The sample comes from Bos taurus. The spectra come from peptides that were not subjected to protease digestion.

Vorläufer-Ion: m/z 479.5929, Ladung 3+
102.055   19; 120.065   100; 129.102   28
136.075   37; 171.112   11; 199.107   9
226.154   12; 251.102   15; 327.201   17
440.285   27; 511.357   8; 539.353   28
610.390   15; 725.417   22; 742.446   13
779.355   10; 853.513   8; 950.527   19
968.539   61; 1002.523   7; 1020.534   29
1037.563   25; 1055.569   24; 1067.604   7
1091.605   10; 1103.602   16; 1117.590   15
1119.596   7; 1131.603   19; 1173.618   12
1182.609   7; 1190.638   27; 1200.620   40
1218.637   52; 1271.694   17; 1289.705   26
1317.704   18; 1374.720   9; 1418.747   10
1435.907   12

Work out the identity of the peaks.
102.055 = y1-H2O; 120.065 = y1; 136.075 = imm Y; 171.112 = a2; 199.107 = b2; 226.154 = internal-PK; 251.102 = internal-YS; 327.201 = b3; 440.285 = b4; 511.357 = a5; 539.353 = b5; 610.390 = b6; 725.417 = b7; 853.513 = b8; 950.527 = b9-H2O; 968.539 = b9; 1103.602 = a10; 1131.603 = b10; 1190.638 = a11; 1200.620 = b11-H2O; 1218.637 = b11; 1289.705 = a12; 1317.704 = b12

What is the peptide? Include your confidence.
1. TPKIVADKDYSVT - 99%

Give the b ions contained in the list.
b2, b3, b4, b5, b6, b7, b8, b9, b10, b11 and b12.

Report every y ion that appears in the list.
y1.